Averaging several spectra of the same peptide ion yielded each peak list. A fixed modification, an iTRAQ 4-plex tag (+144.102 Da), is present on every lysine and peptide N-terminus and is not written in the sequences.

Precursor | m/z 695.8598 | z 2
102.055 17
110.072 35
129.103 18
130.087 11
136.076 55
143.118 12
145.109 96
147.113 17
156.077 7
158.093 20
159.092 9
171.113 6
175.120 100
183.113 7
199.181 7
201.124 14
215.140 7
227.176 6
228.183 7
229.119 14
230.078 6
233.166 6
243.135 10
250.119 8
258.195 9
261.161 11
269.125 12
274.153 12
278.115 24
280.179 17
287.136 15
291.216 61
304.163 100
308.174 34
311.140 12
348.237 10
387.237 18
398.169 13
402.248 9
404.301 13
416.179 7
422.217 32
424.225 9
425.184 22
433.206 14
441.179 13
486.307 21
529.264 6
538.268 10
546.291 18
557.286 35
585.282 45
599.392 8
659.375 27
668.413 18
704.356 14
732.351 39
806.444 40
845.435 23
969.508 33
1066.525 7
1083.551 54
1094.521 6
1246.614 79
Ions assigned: 175.12 [y1], 304.16 [y2], 145.11 [intact tag], 136.08 [imm. Y], 1083.55 [y8], 585.28 [b3], 806.44 [y6], 732.35 [b4], 557.29 [a3], 308.17 [b1], 969.51 [y7], 422.22 [b2], 659.38 [y5], 278.12 [NY internal], 845.44 [b5], 425.18 [NYF internal], 158.09 [y1-NH3], 546.29 [y4], 280.18 [a1], 102.06 [imm. E], 287.14 [y2-NH3], 704.36 [a4], 433.21 [y3], 311.14 [YF internal], 261.16 [FL internal], 243.14 [IE internal], 538.27 [NYFL internal], 424.23 [YFL internal], 250.12 [NY-CO internal], 1066.53 [y8-NH3], 199.18 [LI-CO internal], 215.14 [IE-CO internal], 416.18 [y3-NH3], 227.18 [LI internal], 529.26 [y4-NH3], 233.17 [FL-CO internal]
Shortlist: {"YNYFLIEER": "99%"}
Modified residues: only the fixed ones; Backbone bonds with an ion: 8 of 8

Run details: The sample analysed here came from Plasmodium falciparum. The peptide ions were fragmented by HCD.